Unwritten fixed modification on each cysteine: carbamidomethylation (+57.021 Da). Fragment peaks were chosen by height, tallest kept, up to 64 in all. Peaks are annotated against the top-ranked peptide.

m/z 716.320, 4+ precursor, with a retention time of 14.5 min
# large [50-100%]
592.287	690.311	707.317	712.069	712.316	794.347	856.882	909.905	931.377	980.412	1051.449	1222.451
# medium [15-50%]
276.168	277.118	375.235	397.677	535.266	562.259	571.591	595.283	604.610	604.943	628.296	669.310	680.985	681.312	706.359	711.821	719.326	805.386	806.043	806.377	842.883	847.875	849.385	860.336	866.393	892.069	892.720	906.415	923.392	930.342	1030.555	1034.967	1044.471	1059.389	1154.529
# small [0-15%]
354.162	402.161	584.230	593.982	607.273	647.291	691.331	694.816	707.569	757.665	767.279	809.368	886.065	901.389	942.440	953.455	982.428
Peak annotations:
mz,ion
276.168,y2 +TR
375.235,y3 +V
535.266,y4 +C
592.287,y5 +G
707.317,y6 +N[Deamidated]
354.162,y6++
794.347,y7 +S
397.677,y7++
923.392,y8 +E
980.412,y9 +G
1051.449,y10 +A
809.368,y15++
866.393,y16++ +N
909.905,y17++ +S
806.043,y22+++
892.069,y24+++ +EE
584.230,b5
860.336,b7 +FE
931.377,b8 +A
1044.471,b9 +L
856.882,b15++
571.591,b15+++
906.415,b16++ +V
604.610,b16+++
628.296,b17+++ +A
647.291,b18+++ +G
1034.967,b19++ +E
690.311,b19+++
719.326,b20+++ +S
757.665,b21+++ +N[Deamidated]
901.389,y17-NH3++
847.875,b15-H2O++
711.821,precursor-H2O++++
712.069,precursor-NH3++++
277.118,internal FE
604.943,b16+++ iso1
712.316,precursor-NH3++++ iso1
Matches:
1) STEEHFEALSNDKSHVAGESN[Deamidated]GCVTR (firm, 99%)
Molecular formula: C116H180N36O47S; Calculated monoisotopic mass: 2861.2522 Da; Share of listed intensity explained: 69%; Cleavages seen: 18 of 25; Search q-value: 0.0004; Protein: Uncharacterized protein (MXAN_7134, Q1CWH6); Protein positions: 2-27; Protein's organism: Myxococcus xanthus; Observed mass: 2861.251 Da

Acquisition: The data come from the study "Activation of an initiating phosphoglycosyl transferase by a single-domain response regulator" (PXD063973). Sample species: Myxococcus xanthus DK 1622. Experimental condition: strain: DK1622 background; material: cells. Digestion enzyme: trypsin. Note that the data were acquired on Orbitrap Exploris 480 with HCD fragmentation.